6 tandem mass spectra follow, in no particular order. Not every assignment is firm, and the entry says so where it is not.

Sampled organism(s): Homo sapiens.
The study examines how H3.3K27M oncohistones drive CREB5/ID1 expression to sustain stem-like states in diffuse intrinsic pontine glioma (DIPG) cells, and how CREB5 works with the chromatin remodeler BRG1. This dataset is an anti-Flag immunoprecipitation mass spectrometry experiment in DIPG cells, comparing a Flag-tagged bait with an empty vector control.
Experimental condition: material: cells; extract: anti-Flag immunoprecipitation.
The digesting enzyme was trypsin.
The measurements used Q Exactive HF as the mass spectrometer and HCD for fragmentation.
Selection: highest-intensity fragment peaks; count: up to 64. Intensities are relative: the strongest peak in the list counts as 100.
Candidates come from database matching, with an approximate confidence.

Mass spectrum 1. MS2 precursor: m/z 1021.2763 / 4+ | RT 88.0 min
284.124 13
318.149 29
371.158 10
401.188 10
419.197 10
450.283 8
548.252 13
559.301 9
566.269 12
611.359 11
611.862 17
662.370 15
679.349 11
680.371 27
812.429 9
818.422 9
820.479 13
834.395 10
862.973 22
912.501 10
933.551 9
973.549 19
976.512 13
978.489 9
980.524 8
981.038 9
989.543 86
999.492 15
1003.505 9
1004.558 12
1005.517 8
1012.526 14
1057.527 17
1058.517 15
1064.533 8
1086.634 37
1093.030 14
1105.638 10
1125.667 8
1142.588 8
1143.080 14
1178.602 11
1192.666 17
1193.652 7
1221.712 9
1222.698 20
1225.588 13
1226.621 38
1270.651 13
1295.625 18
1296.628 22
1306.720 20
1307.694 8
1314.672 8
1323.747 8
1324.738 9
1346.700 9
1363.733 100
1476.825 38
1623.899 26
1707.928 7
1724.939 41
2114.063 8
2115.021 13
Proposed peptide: AVTLHSAPPVLPADSSSPAVAPDLFWGTYRPHVYFGMK (low)
Explained peaks:
284.124 13 int. PAD
318.149 29 y_3-NH3
371.158 10 int. PADS
401.188 10 unknown
419.197 10 unknown
450.283 8 unknown
548.252 13 unknown
559.301 9 unknown
566.269 12 unknown
611.359 11 unknown
611.862 17 unknown
662.370 15 b_7-H2O
679.349 11 unknown
680.371 27 b_7
812.429 9 unknown
818.422 9 unknown
820.479 13 unknown
834.395 10 unknown
862.973 22 unknown
912.501 10 unknown
933.551 9 unknown
973.549 19 b_10
976.512 13 unknown
978.489 9 y_8
980.524 8 unknown
981.038 9 unknown
989.543 86 unknown
999.492 15 y_27+++
1003.505 9 unknown
1004.558 12 unknown
1005.517 8 unknown
1012.526 14 unknown
1057.527 17 y_17++
1058.517 15 unknown
1064.533 8 unknown
1086.634 37 b_11
1093.030 14 y_18++
1105.638 10 unknown
1125.667 8 unknown
1142.588 8 y_19++
1143.080 14 y_19++ isotope
1178.602 11 unknown
1192.666 17 unknown
1193.652 7 unknown
1221.712 9 unknown
1222.698 20 unknown
1225.588 13 unknown
1226.621 38 y_21++
1270.651 13 unknown
1295.625 18 unknown
1296.628 22 unknown
1306.720 20 unknown
1307.694 8 unknown
1314.672 8 unknown
1323.747 8 unknown
1324.738 9 unknown
1346.700 9 unknown
1363.733 100 unknown
1476.825 38 unknown
1623.899 26 unknown
1707.928 7 unknown
1724.939 41 unknown
2114.063 8 y_17
2115.021 13 unknown

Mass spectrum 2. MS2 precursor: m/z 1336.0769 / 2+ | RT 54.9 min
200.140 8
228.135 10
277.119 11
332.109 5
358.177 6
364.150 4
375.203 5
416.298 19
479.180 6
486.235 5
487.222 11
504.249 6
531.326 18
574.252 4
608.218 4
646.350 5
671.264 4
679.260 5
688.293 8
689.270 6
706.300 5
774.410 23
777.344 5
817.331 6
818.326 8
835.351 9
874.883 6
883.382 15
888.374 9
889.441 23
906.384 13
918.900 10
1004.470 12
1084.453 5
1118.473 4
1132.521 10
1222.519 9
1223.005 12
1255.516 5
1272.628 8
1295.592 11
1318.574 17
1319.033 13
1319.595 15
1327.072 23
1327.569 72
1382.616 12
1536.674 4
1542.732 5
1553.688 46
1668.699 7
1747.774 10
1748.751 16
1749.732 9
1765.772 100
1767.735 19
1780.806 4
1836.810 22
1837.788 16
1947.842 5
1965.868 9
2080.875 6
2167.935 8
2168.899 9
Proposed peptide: QVFESDEAPDGNSYQDDQDDLKR (very high)
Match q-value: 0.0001
Explained peaks:
200.140 8 a_2
228.135 10 b_2
277.119 11 int. FE
332.109 5 int. ESD
358.177 6 b_3-NH3
364.150 4 int. FES
375.203 5 b_3
416.298 19 y_3
479.180 6 int. FESD
486.235 5 b_4-H2O
487.222 11 b_4-NH3
504.249 6 b_4
531.326 18 y_4
574.252 4 b_5-NH3
608.218 4 unknown
646.350 5 y_5
671.264 4 unknown
679.260 5 unknown
688.293 8 b_6-H2O
689.270 6 b_6-NH3
706.300 5 b_6
774.410 23 y_6
777.344 5 y_13++
817.331 6 b_7-H2O
818.326 8 b_7-NH3
835.351 9 b_7
874.883 6 y_15-NH3++
883.382 15 y_15++
888.374 9 b_8-H2O
889.441 23 y_7
906.384 13 b_8
918.900 10 y_16++
1004.470 12 y_8
1084.453 5 y_19++
1118.473 4 b_10
1132.521 10 y_9
1222.519 9 y_21++
1223.005 12 unknown
1255.516 5 unknown
1272.628 8 unknown
1295.592 11 y_10
1318.574 17 unknown
1319.033 13 unknown
1319.595 15 unknown
1327.072 23 precursor-H2O++
1327.569 72 precursor-NH3++
1382.616 12 y_11
1536.674 4 y_13-NH3
1542.732 5 unknown
1553.688 46 y_13
1668.699 7 y_14
1747.774 10 y_15-H2O
1748.751 16 y_15-NH3
1749.732 9 unknown
1765.772 100 y_15
1767.735 19 unknown
1780.806 4 unknown
1836.810 22 y_16
1837.788 16 unknown
1947.842 5 y_17-H2O
1965.868 9 y_17
2080.875 6 y_18
2167.935 8 y_19
2168.899 9 unknown

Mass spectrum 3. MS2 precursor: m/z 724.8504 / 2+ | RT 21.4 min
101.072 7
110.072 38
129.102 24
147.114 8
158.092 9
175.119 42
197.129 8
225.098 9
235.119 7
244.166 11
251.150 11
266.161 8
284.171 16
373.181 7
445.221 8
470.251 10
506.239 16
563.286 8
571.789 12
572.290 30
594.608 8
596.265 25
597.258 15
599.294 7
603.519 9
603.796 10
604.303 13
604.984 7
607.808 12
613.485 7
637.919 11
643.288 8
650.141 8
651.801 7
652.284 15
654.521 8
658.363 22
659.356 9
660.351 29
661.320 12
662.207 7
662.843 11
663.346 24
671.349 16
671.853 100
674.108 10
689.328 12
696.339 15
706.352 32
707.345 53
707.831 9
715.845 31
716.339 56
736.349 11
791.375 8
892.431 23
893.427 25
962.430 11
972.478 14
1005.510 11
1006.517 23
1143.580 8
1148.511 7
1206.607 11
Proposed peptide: QNPHHVHEWHK (very high)
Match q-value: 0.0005
Explained peaks:
101.072 7 a_1
110.072 38 imm. H
129.102 24 y_1-H2O
147.114 8 y_1
158.092 9 unknown
175.119 42 unknown
197.129 8 unknown
225.098 9 b_2-H2O
235.119 7 unknown
244.166 11 unknown
251.150 11 unknown
266.161 8 y_2-H2O
284.171 16 y_2
373.181 7 unknown
445.221 8 unknown
470.251 10 y_3
506.239 16 unknown
563.286 8 unknown
571.789 12 unknown
572.290 30 unknown
594.608 8 unknown
596.265 25 b_5-H2O
597.258 15 b_5-NH3
599.294 7 y_4
603.519 9 unknown
603.796 10 y_9++
604.303 13 y_9++ isotope
604.984 7 unknown
607.808 12 unknown
613.485 7 unknown
637.919 11 unknown
643.288 8 b_10-NH3++
650.141 8 unknown
651.801 7 b_10++
652.284 15 unknown
654.521 8 unknown
658.363 22 unknown
659.356 9 unknown
660.351 29 unknown
661.320 12 unknown
662.207 7 unknown
662.843 11 unknown
663.346 24 unknown
671.349 16 unknown
671.853 100 unknown
674.108 10 unknown
689.328 12 unknown
696.339 15 unknown
706.352 32 unknown
707.345 53 unknown
707.831 9 unknown
715.845 31 precursor-H2O++
716.339 56 precursor-NH3++
736.349 11 y_5
791.375 8 unknown
892.431 23 unknown
893.427 25 unknown
962.430 11 b_8-NH3
972.478 14 y_7
1005.510 11 unknown
1006.517 23 unknown
1143.580 8 unknown
1148.511 7 b_9-NH3
1206.607 11 y_9

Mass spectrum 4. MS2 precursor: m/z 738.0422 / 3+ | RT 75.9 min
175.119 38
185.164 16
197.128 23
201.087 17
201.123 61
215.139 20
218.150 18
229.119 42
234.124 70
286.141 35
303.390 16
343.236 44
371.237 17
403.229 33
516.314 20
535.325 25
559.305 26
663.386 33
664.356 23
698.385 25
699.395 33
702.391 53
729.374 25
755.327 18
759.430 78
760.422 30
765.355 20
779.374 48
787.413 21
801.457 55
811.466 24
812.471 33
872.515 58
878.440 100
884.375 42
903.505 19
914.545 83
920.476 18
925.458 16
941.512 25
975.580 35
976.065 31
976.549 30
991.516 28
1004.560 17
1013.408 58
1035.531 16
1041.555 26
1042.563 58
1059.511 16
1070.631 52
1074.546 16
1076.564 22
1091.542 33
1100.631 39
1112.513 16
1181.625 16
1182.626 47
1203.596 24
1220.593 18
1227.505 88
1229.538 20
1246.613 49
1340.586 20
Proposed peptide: REPENEEEVDILSLSEPVK (very high)
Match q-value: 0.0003
Explained peaks:
175.119 38 unknown
185.164 16 unknown
197.128 23 unknown
201.087 17 unknown
201.123 61 unknown
215.139 20 unknown
218.150 18 unknown
229.119 42 unknown
234.124 70 unknown
286.141 35 unknown
303.390 16 unknown
343.236 44 y_3
371.237 17 unknown
403.229 33 unknown
516.314 20 unknown
535.325 25 unknown
559.305 26 y_5
663.386 33 unknown
664.356 23 unknown
698.385 25 unknown
699.395 33 unknown
702.391 53 unknown
729.374 25 unknown
755.327 18 b_6
759.430 78 y_7
760.422 30 unknown
765.355 20 unknown
779.374 48 unknown
787.413 21 unknown
801.457 55 unknown
811.466 24 unknown
812.471 33 unknown
872.515 58 y_8
878.440 100 unknown
884.375 42 b_7
903.505 19 unknown
914.545 83 unknown
920.476 18 unknown
925.458 16 unknown
941.512 25 unknown
975.580 35 unknown
976.065 31 unknown
976.549 30 unknown
991.516 28 unknown
1004.560 17 unknown
1013.408 58 b_8
1035.531 16 unknown
1041.555 26 unknown
1042.563 58 unknown
1059.511 16 unknown
1070.631 52 unknown
1074.546 16 unknown
1076.564 22 unknown
1091.542 33 unknown
1100.631 39 y_10
1112.513 16 unknown
1181.625 16 unknown
1182.626 47 unknown
1203.596 24 unknown
1220.593 18 unknown
1227.505 88 b_10
1229.538 20 unknown
1246.613 49 unknown
1340.586 20 b_11

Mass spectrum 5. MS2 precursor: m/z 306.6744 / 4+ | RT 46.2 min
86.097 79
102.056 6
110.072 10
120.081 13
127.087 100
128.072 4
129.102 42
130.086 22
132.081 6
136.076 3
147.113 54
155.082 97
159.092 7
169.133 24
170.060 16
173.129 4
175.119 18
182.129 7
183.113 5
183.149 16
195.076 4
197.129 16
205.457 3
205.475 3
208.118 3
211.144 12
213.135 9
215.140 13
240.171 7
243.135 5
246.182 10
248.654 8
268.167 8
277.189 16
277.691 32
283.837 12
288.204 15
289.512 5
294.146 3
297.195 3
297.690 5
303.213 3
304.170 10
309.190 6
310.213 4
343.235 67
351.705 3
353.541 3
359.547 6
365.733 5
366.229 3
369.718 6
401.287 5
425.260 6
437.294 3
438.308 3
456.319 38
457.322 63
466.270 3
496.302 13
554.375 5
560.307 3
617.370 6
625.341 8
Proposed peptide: EEVKLEAHIR (very high)
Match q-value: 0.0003
Explained peaks:
86.097 79 imm. L/I
102.056 6 a_1
110.072 10 imm. H
120.081 13 unknown
127.087 100 unknown
128.072 4 unknown
129.102 42 unknown
130.086 22 unknown
132.081 6 unknown
136.076 3 unknown
147.113 54 unknown
155.082 97 unknown
159.092 7 unknown
169.133 24 unknown
170.060 16 unknown
173.129 4 unknown
175.119 18 y_1
182.129 7 unknown
183.113 5 unknown
183.149 16 unknown
195.076 4 unknown
197.129 16 unknown
205.457 3 unknown
205.475 3 unknown
208.118 3 unknown
211.144 12 unknown
213.135 9 y_3++
215.140 13 unknown
240.171 7 unknown
243.135 5 unknown
246.182 10 unknown
248.654 8 y_4++
268.167 8 unknown
277.189 16 unknown
277.691 32 unknown
283.837 12 unknown
288.204 15 y_2
289.512 5 y_7+++
294.146 3 unknown
297.195 3 unknown
297.690 5 unknown
303.213 3 unknown
304.170 10 y_5-H2O++
309.190 6 unknown
310.213 4 unknown
343.235 67 unknown
351.705 3 unknown
353.541 3 unknown
359.547 6 unknown
365.733 5 unknown
366.229 3 unknown
369.718 6 y_6++
401.287 5 unknown
425.260 6 y_3
437.294 3 unknown
438.308 3 unknown
456.319 38 unknown
457.322 63 unknown
466.270 3 unknown
496.302 13 y_4
554.375 5 unknown
560.307 3 unknown
617.370 6 unknown
625.341 8 y_5

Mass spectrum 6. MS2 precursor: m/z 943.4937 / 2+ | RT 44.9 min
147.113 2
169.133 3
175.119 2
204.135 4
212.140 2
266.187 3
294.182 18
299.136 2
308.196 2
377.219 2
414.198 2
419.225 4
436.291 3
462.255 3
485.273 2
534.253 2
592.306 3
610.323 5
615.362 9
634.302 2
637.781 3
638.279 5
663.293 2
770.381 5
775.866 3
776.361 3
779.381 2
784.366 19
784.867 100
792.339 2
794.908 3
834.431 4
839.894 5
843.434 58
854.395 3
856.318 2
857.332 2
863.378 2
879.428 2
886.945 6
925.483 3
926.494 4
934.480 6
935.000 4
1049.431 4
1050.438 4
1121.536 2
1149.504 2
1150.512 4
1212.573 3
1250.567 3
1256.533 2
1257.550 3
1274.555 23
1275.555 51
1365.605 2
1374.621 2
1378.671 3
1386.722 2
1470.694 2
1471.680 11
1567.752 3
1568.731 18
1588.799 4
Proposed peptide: ISPPIKEEETKGDSVEK (very high)
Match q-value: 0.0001
Explained peaks:
147.113 2 y_1
169.133 3 unknown
175.119 2 unknown
204.135 4 unknown
212.140 2 unknown
266.187 3 unknown
294.182 18 unknown
299.136 2 unknown
308.196 2 int. PPI
377.219 2 b_4-H2O
414.198 2 unknown
419.225 4 unknown
436.291 3 int. PPIK
462.255 3 y_4
485.273 2 unknown
534.253 2 unknown
592.306 3 unknown
610.323 5 unknown
615.362 9 unknown
634.302 2 y_6
637.781 3 unknown
638.279 5 unknown
663.293 2 unknown
770.381 5 unknown
775.866 3 unknown
776.361 3 unknown
779.381 2 unknown
784.366 19 unknown
784.867 100 unknown
792.339 2 unknown
794.908 3 y_14++
834.431 4 y_15-H2O++
839.894 5 unknown
843.434 58 y_15++
854.395 3 unknown
856.318 2 unknown
857.332 2 unknown
863.378 2 unknown
879.428 2 unknown
886.945 6 y_16++
925.483 3 unknown
926.494 4 unknown
934.480 6 precursor-H2O++
935.000 4 unknown
1049.431 4 unknown
1050.438 4 unknown
1121.536 2 y_10
1149.504 2 unknown
1150.512 4 unknown
1212.573 3 unknown
1250.567 3 y_11
1256.533 2 unknown
1257.550 3 unknown
1274.555 23 unknown
1275.555 51 unknown
1365.605 2 unknown
1374.621 2 unknown
1378.671 3 y_12
1386.722 2 unknown
1470.694 2 unknown
1471.680 11 unknown
1567.752 3 unknown
1568.731 18 unknown
1588.799 4 y_14